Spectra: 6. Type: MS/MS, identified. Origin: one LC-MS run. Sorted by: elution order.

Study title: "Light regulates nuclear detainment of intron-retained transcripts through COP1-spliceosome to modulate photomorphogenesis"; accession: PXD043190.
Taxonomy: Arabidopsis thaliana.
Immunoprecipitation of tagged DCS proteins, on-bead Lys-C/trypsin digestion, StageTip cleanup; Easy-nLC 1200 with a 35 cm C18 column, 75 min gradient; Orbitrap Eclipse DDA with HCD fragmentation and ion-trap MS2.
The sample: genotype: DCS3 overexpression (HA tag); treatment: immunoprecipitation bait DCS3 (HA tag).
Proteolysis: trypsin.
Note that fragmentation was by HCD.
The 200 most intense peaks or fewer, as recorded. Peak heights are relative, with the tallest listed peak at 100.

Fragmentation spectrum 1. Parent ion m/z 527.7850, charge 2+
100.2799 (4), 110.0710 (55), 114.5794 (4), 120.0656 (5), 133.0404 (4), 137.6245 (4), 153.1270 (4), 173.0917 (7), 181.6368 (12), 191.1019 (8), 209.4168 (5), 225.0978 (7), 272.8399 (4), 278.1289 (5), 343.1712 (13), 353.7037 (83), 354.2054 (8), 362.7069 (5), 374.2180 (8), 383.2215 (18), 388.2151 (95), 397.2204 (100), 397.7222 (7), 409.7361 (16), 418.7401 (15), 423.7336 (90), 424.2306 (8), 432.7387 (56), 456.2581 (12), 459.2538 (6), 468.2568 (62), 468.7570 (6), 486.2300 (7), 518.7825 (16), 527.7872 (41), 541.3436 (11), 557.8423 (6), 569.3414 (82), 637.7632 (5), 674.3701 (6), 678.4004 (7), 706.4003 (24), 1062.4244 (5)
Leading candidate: RADLIHSAAT (99%)
Share of listed intensity explained: 85%
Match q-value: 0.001
Explained peaks: y1 (120.07), y2 (191.10), y5 (486.23), b3 (343.17), b4 (456.26), b5 (569.34), b6 (706.40), b6²⁺ (353.70), b7²⁺ (397.22), b8²⁺ (432.74), b9²⁺ (468.26), y2-H2O (173.09), b7-H2O²⁺ (388.22), b8-H2O²⁺ (423.73), b9-H2O²⁺ (459.25), a5 (541.34), a6 (678.40), parent-H2O²⁺ (518.78), parent²⁺ (527.79), HS internal (225.10), H immonium (110.07), b6²⁺ 13C (354.21), b7²⁺ 13C (397.72), b9²⁺ 13C (468.76)

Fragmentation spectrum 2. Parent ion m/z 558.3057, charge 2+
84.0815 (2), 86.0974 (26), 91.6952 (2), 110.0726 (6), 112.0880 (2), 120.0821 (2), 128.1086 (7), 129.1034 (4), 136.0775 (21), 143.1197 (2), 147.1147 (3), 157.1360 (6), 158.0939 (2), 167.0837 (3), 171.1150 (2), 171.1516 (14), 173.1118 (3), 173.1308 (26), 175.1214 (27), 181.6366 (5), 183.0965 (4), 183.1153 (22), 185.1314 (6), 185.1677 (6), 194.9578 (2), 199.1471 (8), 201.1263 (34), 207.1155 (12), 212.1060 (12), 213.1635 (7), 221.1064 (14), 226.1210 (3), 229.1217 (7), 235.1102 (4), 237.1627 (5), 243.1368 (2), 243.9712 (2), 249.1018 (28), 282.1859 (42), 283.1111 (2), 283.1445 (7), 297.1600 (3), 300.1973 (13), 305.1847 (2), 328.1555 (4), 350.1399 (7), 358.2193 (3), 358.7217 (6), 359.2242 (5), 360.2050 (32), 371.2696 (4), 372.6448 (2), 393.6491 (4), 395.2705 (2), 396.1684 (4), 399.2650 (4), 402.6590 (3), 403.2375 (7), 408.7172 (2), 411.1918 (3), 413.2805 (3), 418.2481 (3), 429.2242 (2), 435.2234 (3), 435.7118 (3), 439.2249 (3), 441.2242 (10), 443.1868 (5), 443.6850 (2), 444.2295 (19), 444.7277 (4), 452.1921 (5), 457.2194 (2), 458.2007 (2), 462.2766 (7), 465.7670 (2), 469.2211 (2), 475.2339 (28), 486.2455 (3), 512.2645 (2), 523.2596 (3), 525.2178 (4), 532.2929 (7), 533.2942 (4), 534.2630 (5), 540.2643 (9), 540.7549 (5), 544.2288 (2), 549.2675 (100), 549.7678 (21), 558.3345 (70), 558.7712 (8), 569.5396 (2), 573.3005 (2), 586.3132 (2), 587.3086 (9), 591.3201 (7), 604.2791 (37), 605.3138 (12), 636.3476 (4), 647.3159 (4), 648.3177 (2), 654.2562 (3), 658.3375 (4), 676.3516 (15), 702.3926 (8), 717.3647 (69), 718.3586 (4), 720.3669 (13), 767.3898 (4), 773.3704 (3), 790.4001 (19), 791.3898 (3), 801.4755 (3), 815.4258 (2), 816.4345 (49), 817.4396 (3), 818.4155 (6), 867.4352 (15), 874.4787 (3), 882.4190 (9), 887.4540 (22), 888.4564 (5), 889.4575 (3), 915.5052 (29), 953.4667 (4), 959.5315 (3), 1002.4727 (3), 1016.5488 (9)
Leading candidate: VTVVLEN[Deamidated]GQR (99%)
Share of listed intensity explained: 40%
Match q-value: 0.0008
Explained peaks: y1 (175.12), y3 (360.21), y4 (475.23), y5 (604.28), y6 (717.36), y7 (816.43), y7²⁺ (408.72), y8 (915.51), y9 (1016.55), b2 (201.13), b3 (300.20), b4 (399.27), y1-NH3 (158.09), y4-H2O (457.22), b2-H2O (183.12), b3-H2O (282.19), a2 (173.13), a4 (371.27), VV-CO internal (171.15), VL-CO internal (185.17), VV internal (199.15), VL internal (213.16), LE internal (243.14), TVVL internal (413.28), L/I immonium (86.10), R-NH3 immonium (112.09), y7 13C (817.44)

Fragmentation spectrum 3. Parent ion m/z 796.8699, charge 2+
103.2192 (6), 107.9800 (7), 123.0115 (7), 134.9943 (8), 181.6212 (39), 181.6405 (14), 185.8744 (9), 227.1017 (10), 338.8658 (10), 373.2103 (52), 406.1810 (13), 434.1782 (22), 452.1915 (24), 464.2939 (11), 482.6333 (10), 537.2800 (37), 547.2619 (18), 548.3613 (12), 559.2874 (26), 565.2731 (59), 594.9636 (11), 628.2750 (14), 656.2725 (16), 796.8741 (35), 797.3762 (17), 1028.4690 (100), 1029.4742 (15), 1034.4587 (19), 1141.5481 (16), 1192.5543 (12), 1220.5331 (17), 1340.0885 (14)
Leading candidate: EGAGHLPQEDWPEK (90%)
Share of listed intensity explained: 71%
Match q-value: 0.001
Explained peaks: y3 (373.21), y4 (559.29), y8 (1028.47), y9 (1141.55), b5 (452.19), b6 (565.27), b10 (1034.46), b11 (1220.53), b5-H2O (434.18), b6-H2O (547.26), a6 (537.28), parent²⁺ (796.87), PE internal (227.10), PQEDW internal (656.27), parent²⁺ 13C (797.38), y8 13C (1029.47)

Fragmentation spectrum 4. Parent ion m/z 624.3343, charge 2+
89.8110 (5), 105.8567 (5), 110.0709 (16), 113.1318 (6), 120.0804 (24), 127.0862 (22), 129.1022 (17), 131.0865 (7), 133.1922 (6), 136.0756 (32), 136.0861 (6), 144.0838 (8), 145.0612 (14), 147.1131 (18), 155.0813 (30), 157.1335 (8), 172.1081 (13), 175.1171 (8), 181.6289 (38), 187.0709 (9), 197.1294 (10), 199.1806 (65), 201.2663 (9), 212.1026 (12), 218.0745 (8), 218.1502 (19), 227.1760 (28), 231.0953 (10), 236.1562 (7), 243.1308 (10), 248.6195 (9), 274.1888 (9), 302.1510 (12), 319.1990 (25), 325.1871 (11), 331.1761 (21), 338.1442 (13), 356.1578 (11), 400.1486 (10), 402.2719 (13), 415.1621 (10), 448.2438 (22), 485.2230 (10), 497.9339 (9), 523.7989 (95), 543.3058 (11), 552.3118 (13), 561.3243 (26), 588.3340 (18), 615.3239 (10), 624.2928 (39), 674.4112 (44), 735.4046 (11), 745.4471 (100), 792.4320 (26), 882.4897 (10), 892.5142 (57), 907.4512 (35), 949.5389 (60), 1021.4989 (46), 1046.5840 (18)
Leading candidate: SGGPGFALLETAK (99%)
Share of listed intensity explained: 59%
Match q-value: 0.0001
Explained peaks: y1 (147.11), y2 (218.15), y3 (319.20), y4 (448.24), y5 (561.32), y6 (674.41), y7 (745.45), y8 (892.51), y9 (949.54), y10 (1046.58), y10²⁺ (523.80), y11²⁺ (552.31), b2 (145.06), b5 (356.16), y1-H2O (129.10), b5-H2O (338.14), GP-CO internal (127.09), GP internal (155.08), LL-CO internal (199.18), GGP internal (212.10), LL internal (227.18), PGF internal (302.15), F immonium (120.08)

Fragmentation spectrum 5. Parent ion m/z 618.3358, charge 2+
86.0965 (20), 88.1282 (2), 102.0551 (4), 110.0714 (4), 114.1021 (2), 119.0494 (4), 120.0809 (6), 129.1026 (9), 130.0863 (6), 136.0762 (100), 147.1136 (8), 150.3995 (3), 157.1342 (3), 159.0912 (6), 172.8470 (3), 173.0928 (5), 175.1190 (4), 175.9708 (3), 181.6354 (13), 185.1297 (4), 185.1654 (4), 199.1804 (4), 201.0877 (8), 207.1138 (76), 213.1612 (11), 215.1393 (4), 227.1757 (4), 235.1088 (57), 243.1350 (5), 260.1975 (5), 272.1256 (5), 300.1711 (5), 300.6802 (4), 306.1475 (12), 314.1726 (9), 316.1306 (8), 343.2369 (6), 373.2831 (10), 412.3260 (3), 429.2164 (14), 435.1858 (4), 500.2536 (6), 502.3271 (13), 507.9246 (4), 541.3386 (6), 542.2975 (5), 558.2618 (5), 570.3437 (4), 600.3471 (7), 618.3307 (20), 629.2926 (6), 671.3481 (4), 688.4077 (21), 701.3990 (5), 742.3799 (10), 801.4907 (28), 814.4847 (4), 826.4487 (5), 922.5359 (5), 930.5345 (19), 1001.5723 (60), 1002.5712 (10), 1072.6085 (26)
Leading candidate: YAAELWELLK (99%)
Share of listed intensity explained: 78%
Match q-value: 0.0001
Explained peaks: y1 (147.11), y2 (260.20), y3 (373.28), y4 (502.33), y5 (688.41), y6 (801.49), y7 (930.53), y8 (1001.57), y9 (1072.61), b2 (235.11), b3 (306.15), b4 (435.19), y1-H2O (129.10), y1-NH3 (130.09), a2 (207.11), AE-CO internal (173.09), LL-CO internal (199.18), AE internal (201.09), EL-CO internal (215.14), LL internal (227.18), EL internal (243.14), AAE internal (272.13), LW internal (300.17), AEL internal (314.17), WE internal (316.13), ELW internal (429.22), AELW internal (500.25), LWEL internal (542.30), ELWE internal (558.26), L/I immonium (86.10), E immonium (102.06), Y immonium (136.08), W immonium (159.09), y8 13C (1002.57)

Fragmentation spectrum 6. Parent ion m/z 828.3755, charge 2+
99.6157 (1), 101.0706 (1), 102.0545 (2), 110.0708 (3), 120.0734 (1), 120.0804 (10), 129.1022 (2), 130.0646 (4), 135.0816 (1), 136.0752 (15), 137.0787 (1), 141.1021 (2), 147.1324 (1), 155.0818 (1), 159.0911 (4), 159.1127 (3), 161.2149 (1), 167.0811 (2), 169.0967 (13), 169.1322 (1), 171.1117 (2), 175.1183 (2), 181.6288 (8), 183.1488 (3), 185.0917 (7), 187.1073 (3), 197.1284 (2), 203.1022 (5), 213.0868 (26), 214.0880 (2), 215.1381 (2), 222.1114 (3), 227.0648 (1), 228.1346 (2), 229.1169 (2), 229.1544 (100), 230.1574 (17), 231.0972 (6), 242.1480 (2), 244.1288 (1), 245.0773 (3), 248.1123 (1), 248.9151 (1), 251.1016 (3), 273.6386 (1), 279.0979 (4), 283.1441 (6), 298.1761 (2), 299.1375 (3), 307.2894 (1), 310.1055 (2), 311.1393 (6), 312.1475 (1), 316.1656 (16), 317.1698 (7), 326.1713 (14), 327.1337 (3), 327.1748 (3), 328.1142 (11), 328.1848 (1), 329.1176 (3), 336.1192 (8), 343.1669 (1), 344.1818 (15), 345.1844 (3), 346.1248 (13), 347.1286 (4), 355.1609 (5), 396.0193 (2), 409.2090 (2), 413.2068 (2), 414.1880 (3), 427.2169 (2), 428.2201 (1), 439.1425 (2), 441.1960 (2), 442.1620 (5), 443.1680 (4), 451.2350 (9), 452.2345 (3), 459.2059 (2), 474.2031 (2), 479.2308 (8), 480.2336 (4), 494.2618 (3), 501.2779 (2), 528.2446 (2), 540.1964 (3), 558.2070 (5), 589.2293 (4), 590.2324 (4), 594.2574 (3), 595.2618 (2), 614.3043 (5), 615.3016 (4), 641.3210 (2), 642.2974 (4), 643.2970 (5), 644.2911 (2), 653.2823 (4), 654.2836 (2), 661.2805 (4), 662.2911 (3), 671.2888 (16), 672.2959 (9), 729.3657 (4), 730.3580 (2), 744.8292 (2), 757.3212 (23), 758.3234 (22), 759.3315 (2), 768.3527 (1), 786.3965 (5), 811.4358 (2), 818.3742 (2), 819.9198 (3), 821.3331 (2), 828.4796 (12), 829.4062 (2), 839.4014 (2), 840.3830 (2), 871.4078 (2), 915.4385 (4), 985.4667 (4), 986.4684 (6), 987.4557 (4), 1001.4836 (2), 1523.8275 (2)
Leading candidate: TEDPDLPAFYYDPL (99%)
Share of listed intensity explained: 68%
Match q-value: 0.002
Explained peaks: y2 (229.15), y3 (344.18), y8 (985.47), b2 (231.10), b3 (346.12), b5 (558.21), b6 (671.29), y3-H2O (326.17), b2-H2O (213.09), b3-H2O (328.11), b5-H2O (540.20), b6-H2O (653.28), a2 (203.10), a6 (643.30), PA-CO internal (141.10), PA internal (169.10), ED-H2O internal (227.06), DL internal (229.12), ED internal (245.08), YD-CO internal (251.10), YD internal (279.10), FY-CO internal (283.14), YY-CO internal (299.14), FY internal (311.14), PAF internal (316.17), YY internal (327.13), DPDL internal (441.20), YYD internal (442.16), FYY internal (474.20), PAFY internal (479.23), PDLPA internal (494.26), FYYD internal (589.23), PAFYY internal (642.30), PAFYYD internal (757.32), E immonium (102.05), F immonium (120.08), Y immonium (136.08), Y immonium 13C (137.08), b2-H2O 13C (214.09), y2 13C (230.16), PAF internal 13C (317.17), y3-H2O 13C (327.17), b3-H2O 13C (329.12), y3 13C (345.18), b3 13C (347.13), PAFY internal 13C (480.23), b6-H2O 13C (654.28), b6 13C (672.30), PAFYYD internal 13C (758.32), PAFYYD internal 13C2 (759.33)